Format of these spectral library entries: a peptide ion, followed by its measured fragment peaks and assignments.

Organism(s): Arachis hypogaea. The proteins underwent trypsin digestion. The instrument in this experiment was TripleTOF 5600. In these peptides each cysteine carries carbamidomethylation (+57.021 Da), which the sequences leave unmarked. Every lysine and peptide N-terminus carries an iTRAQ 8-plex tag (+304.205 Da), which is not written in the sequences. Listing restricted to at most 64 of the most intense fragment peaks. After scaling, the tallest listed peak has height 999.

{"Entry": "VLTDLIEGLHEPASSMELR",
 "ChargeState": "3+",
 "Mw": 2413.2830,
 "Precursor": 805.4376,
 "peak_list": {"110.071": [649, "immonium H"],"136.076": 155,"141.104": [87, "int PA-28"],"143.102": 95,"145.103": 147,"166.103": 91,"169.100": [139, "int PA"],"175.122": [298, "y1"],"181.108": 87,"201.184": 274,"219.193": 158,"255.090": 87,"267.109": [144, "int HE"],"288.206": [299, "y2"],"305.210": 184,"330.170": [103, "int LTD"],"398.207": 68,"404.281": [493, "b1"],"418.295": 107,"430.210": 74,"451.318": 151,"517.358": [155, "b2"],"537.277": 71,"603.237": 69,"618.412": [75, "b3"],"623.377": 73,"715.438": [75, "b4-18"],"722.356": [95, "y6"],"733.427": 413,"733.450": [527, "b4"],"733.479": 155,"769.424": 70,"793.390": [71, "y7"],"818.513": 90,"818.540": 95,"846.491": 212,"846.525": [73, "b5"],"846.531": 427,"873.430": [115, "y8-17"],"890.406": 113,"890.445": [999, "y8"],"890.478": 430,"890.508": [74, "b14^2"],"891.431": 290,"892.457": 174,"959.604": [111, "b6"],"959.636": 83,"1019.500": [262, "y9"],"1020.459": 124,"1020.536": 75,"1088.642": [75, "b7"],"1088.668": 75,"1145.647": 139,"1145.681": [143, "b8"],"1145.708": 123,"1156.519": 95,"1156.545": [147, "y10"],"1258.790": 83,"1259.745": 89,"1326.641": [159, "y12"],"1395.830": [122, "b10"],"1523.852": 81,"1524.884": [71, "b11"],"2414.296": [227, "precursor"]}}
Probability correct: 99%

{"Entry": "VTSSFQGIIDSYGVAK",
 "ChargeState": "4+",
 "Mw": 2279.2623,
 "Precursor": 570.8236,
 "peak_list": {"110.073": 518,"129.106": 240,"136.076": [472, "immonium Y"],"141.095": 218,"143.105": 218,"145.103": 345,"147.111": 402,"183.151": 205,"201.183": 979,"203.186": 380,"215.124": 205,"219.195": 933,"220.100": 345,"221.191": 233,"223.156": 217,"223.203": 210,"248.096": 241,"255.084": 373,"255.096": 373,"259.095": 656,"261.106": 253,"303.205": 252,"305.216": [443, "whole tag"],"404.286": [584, "b1"],"418.292": 160,"435.257": 228,"451.310": 893,"451.324": [999, "y1"],"475.314": 171,"487.314": [166, "b2-18"],"506.278": 252,"508.349": 424,"517.319": 184,"522.357": [898, "y2"],"535.274": 448,"574.354": [199, "b3-18"],"575.339": 208,"580.353": 178,"592.350": [219, "b3"],"595.367": 565,"595.397": 321,"598.386": 565,"661.380": [380, "b4-18"],"661.418": [275, "y4-17"],"678.440": [206, "y4"],"678.470": 213,"679.380": [243, "b4"],"679.413": 195,"691.390": 177,"731.418": 209,"798.463": 163,"808.443": [188, "b5-18"],"826.468": [205, "b5"],"889.393": 252,"889.416": 391,"889.444": 322,"981.536": 175,"1002.523": 218,"1003.502": 323,"1011.519": 172,"1011.551": [439, "b7"],"1071.593": 244,"1172.737": 303,"1562.791": 193}}
Probability correct: 99%